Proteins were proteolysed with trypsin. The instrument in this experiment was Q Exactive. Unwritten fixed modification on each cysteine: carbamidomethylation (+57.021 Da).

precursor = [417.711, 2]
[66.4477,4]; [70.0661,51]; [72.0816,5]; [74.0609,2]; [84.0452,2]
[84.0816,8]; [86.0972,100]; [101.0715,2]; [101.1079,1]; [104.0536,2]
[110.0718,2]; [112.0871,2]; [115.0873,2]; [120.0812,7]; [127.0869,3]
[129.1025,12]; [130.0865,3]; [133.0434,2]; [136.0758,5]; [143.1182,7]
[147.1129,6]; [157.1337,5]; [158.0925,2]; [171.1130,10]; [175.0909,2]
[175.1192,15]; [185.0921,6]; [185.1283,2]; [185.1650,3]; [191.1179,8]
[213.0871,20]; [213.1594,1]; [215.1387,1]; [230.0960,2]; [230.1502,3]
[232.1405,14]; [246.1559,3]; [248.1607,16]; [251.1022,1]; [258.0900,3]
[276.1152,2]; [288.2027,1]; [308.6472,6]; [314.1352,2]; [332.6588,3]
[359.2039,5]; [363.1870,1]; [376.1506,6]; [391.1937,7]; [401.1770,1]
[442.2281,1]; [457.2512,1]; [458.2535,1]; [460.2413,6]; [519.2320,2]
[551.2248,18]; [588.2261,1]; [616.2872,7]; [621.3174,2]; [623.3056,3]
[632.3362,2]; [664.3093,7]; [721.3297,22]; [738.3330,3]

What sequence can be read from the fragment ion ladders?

The precursor ion (m/z 417.711, charge 2+) has a neutral mass of 833.407 Da.

y ladder, starting at 19.018 for water plus a proton, read from the C-terminus:
y1 175.1192: +156.1014 = R
y3 391.1937: +216.0745 = a gap (could be D + T, or E + S, in either order)
y4 551.2248: +160.0311 = C(+57.02)
y5 664.3093: +113.0845 = L/I
y6 721.3297: +57.0204 = G
Last y ion to whole peptide (MH+): 113.09 = L/I

That gives LGLC[gap 216.0745]R; these steps do not settle the rest. Each L may be isoleucine.

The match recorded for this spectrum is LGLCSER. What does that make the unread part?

The gap of 216.0745 is SE, calculated 216.075.
The peptide's calculated mass is 833.407 Da.

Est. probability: 99%
Matched peaks: 84.0452: Imm-E-H2O; 86.0972: Imm-L/I; 112.0871: Imm-R-NH3; 133.0434: Imm-C(cam); 143.1182: a2; 158.0925: y1-NH3; 171.1130: b2; 175.1192: y1; 276.1152: y4++; 332.6588: y5++; 391.1937: y3; 551.2248: y4; 664.3093: y5; 721.3297: y6